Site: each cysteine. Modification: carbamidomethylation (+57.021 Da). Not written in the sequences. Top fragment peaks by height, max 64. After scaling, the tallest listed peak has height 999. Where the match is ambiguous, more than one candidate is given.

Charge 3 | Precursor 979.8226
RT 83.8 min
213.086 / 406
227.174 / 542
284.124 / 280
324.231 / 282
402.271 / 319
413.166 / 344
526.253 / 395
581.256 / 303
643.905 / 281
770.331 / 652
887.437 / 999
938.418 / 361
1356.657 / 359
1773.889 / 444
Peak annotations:
int(PD): 213.086
b2: 227.174
int(APD): 284.124
b3: 324.231
y4: 402.271
int(PDAE): 413.166
int(PDAEI): 526.253
int(PAPDAE): 581.256
y17 2+: 887.437
y17: 1773.889
Sequence: LLPAPDAEIEDPSFPERSDAAAQDAAIK - tentative, 60%

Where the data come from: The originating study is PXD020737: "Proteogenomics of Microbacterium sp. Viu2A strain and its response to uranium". This sample is of Microbacterium sp. origin. The sample: strain: Viu2A. Protease: trypsin. Instrument for these spectra: Q Exactive HF.